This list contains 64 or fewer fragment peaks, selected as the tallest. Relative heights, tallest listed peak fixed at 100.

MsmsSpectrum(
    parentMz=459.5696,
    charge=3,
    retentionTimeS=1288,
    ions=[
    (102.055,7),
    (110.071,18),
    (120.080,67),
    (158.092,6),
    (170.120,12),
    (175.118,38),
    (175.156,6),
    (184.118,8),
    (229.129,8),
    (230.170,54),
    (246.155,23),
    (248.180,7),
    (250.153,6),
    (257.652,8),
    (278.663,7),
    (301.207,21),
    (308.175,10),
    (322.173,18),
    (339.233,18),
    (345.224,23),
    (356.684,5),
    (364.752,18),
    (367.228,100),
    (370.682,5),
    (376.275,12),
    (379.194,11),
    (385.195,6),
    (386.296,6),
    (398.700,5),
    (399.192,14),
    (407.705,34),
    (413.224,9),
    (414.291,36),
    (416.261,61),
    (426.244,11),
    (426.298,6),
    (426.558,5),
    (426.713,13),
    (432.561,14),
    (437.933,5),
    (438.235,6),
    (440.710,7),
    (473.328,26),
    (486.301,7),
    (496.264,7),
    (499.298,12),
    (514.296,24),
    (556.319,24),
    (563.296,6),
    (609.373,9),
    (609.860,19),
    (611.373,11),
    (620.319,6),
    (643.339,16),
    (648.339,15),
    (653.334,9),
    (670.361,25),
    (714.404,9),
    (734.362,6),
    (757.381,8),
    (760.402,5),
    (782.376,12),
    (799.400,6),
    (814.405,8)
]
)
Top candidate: (tmt)-HFENGM(ox)AVAR
Confidence: 99%
Could also be: none close
Modified residues: a TMT 6/10/11-plex tag on the N-terminus and oxidation on M6
Calculated mass: 1375.6870 Da
Bonds covered: 9 of 9
Species: Felis catus
Precursor neutral mass: 1375.687 Da
Ion assignments: 102.055 immonium E, 110.071 immonium H, 120.080 immonium F, 158.092 y1-NH3, 175.118 y1, 184.118 b1(2+), 229.129 y2-NH3, 230.170 intact tag, 246.155 y2, 257.652 b2(2+), 322.173 b3(2+), 339.233 a1, 345.224 y3, 367.228 b1, 370.682 b4-NH3(2+), 379.194 b4(2+), 398.700 b5-H2O(2+), 399.192 b5-NH3(2+), 407.705 b5(2+), 416.261 y4, 438.235 p-CH4SO(3+), 486.301 a2, 499.298 y5-CH4SO, 514.296 b2, 556.319 y6-CH4SO, 563.296 y5, 620.319 y6, 643.339 b3, 670.361 y7-CH4SO, 734.362 y7, 757.381 b4, 799.400 y8-CH4SO, 814.405 b5

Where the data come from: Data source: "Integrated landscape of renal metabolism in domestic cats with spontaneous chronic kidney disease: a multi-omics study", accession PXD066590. The origin of the sample is Felis catus. Sample conditions: material: kidney cortex. Peptides were produced with trypsin as the protease. Mass spectrometer used: Orbitrap Fusion Lumos.